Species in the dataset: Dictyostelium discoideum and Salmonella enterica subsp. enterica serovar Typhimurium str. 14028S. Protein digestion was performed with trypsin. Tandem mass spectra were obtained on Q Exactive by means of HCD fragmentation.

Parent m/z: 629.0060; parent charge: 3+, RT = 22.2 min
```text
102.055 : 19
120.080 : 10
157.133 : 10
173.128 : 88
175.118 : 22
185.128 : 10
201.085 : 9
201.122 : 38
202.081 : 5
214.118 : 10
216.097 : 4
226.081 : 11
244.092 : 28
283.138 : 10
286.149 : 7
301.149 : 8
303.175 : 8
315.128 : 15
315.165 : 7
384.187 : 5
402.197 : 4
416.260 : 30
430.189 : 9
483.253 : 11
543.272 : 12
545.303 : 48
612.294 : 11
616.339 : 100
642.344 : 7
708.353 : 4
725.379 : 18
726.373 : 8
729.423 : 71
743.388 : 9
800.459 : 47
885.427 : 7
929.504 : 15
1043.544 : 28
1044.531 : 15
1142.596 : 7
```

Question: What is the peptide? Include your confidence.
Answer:
* TVNSVELVNEALAEIQR, almost certain

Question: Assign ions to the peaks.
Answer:
| m/z | ion |
|---|---|
| 175.118 | y1 |
| 303.175 | y2 |
| 416.260 | y3 |
| 545.303 | y4 |
| 616.339 | y5 |
| 729.423 | y6 |
| 800.459 | y7 |
| 929.504 | y8 |
| 1043.544 | y9 |
| 201.122 | b2 |
| 315.165 | b3 |
| 402.197 | b4 |
| 743.388 | b7 |
| 286.149 | y2-NH3 |
| 384.187 | b4-H2O |
| 483.253 | b5-H2O |
| 612.294 | b6-H2O |
| 725.379 | b7-H2O |
| 173.128 | a2 |
| 157.133 | AL-CO internal |
| 185.128 | AL internal |
| 201.085 | EA internal |
| 202.081 | NS internal |
| 214.118 | VN internal |
| 216.097 | NE-CO internal |
| 226.081 | NE-H2O internal |
| 244.092 | NE internal |
| 283.138 | VNS-H2O internal |
| 301.149 | VNS internal |
| 315.128 | NEA internal |
| 430.189 | NSVE internal |
| 102.055 | E immonium |

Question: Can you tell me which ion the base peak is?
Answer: The peak at m/z 616.339 is the ion y5, which here means the last 5 residues (AEIQR), charge 1+.

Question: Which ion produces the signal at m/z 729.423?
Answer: Assignment for m/z 729.423: y6, i.e. the last 6 residues (LAEIQR), charge 1+.

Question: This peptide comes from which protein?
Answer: Acetylornithine deacetylase (argE, P54638, Dictyostelium discoideum), residues 233 to 249.

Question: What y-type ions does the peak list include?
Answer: y1, y2, y3, y4, y5, y6, y7, y8 and y9.